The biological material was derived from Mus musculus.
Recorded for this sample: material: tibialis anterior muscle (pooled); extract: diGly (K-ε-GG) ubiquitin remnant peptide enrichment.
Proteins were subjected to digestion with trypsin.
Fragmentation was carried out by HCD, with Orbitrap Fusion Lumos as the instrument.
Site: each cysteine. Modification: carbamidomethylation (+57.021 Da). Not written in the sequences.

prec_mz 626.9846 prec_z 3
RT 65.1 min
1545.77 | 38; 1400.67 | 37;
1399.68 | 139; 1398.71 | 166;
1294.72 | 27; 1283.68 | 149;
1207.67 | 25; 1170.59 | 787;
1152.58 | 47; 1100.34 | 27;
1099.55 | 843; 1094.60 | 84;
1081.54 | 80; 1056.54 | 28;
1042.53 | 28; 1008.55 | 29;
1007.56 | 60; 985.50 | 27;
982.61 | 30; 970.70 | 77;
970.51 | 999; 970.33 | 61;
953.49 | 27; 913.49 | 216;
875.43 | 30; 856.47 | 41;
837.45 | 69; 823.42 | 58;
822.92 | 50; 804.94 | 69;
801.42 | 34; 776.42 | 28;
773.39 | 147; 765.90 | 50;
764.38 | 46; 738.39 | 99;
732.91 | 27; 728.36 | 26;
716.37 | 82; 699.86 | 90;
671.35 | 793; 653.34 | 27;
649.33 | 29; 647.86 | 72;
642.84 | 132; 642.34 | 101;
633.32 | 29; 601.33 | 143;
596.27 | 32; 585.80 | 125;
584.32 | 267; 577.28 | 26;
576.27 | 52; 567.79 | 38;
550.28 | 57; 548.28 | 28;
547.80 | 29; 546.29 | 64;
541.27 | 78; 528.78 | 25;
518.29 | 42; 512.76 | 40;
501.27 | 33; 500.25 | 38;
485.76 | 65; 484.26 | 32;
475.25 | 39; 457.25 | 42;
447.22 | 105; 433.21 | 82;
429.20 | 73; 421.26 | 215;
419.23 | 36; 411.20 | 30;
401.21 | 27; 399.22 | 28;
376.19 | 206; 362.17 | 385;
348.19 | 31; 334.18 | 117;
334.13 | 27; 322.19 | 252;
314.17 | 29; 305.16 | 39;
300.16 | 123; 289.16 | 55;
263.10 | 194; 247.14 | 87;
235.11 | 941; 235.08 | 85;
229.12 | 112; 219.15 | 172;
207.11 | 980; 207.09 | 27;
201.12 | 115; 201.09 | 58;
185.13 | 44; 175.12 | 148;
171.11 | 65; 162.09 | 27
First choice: YAVFDLAEGK[GG]SYVFR [99%]
Mods: a diglycine remnant of ubiquitin on K10; Elemental formula: C88H127N21O25; Theoretical neutral mass: 1877.9312 Da; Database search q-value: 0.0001; From protein: Myomesin 2 (Myom2, Q14BI5); Observed mass: 1877.932 Da
Marked peaks: 171.11 int(AV) | 175.12 y1 | 185.13 int(LA) | 201.09 int(AE) | 201.12 int(DL-CO) | 207.11 a2 | 219.15 int(VF-CO) | 229.12 int(DL) | 235.11 b2 | 247.14 int(VF) | 263.10 int(FD) | 300.16 int(DLA) | 305.16 y2-NH3 | 314.17 int(LAE) | 322.19 y2 | 334.18 b3 | 362.17 int(VFD) | 376.19 int(FDL) | 421.26 y3 | 433.21 int(AVFD) | 447.22 int(FDLA) | 457.25 y6++ | 475.25 int(VFDL) | 485.76 y7++ | 500.25 int(AEGK[GG]) | 541.27 y8-H2O++ | 550.28 y8++ | 577.28 y9-NH3++ | 584.32 y4 | 585.80 y9++ | 596.27 b5 | 642.34 y10++ | 642.84 y10++ 13C | 653.34 y5-H2O | 671.35 y5 | 699.86 y11++ | 764.38 y12-H2O++ | 773.39 y12++ | 822.92 y13++ | 823.42 y13++ 13C | 913.49 y6 | 953.49 y7-NH3 | 970.51 y7 | 1081.54 y8-H2O | 1099.55 y8 | 1152.58 y9-H2O | 1170.59 y9 | 1283.68 y10 | 1398.71 y11 | 1545.77 y12